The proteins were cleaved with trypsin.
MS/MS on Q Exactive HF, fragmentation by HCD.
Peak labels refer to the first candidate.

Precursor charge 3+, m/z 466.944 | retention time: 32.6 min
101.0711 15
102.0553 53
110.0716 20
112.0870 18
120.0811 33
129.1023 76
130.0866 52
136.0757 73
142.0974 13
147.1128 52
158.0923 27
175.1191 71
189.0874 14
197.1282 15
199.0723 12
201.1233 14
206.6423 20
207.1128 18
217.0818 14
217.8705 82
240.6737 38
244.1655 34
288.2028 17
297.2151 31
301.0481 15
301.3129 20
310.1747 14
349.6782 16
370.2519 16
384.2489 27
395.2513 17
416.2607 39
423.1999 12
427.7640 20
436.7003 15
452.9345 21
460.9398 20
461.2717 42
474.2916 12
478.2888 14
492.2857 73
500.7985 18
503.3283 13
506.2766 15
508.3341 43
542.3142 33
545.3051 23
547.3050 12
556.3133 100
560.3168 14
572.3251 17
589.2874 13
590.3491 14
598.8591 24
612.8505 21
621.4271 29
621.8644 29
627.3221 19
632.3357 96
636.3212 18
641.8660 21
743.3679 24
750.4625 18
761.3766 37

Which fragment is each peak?
immonium Q (101.0711), immonium E (102.0553), immonium R-NH3 (112.0870), b2-NH3²⁺ (120.0811), y1-NH3 (158.0923), y1 (175.1191), internal ES-CO (189.0874), internal ES-H2O (199.0723), b3²⁺ (206.6423), internal ES (217.0818), y2 (288.2028), b6²⁺ (384.2489), b3-NH3 (395.2513), y3 (416.2607), b7²⁺ (427.7640), precursor-H2O³⁺ (460.9398), precursor-NH3³⁺ (461.2717), b8²⁺ (492.2857), b4-NH3 (508.3341), y4 (545.3051), b9-H2O²⁺ (547.3050), b9²⁺ (556.3133), y9²⁺ (572.3251), b10²⁺ (612.8505), y5 (632.3357), y10-NH3²⁺ (641.8660), y6-H2O (743.3679), b6-NH3 (750.4625), y6 (761.3766)

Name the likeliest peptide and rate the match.
VRRLLESEQLR (99%)

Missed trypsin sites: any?
Yes, 2; the enzyme did not cut after R2 and R3.

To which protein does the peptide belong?
MAP kinase-activating death domain protein (Madd, Q80U28), residues 965 to 975.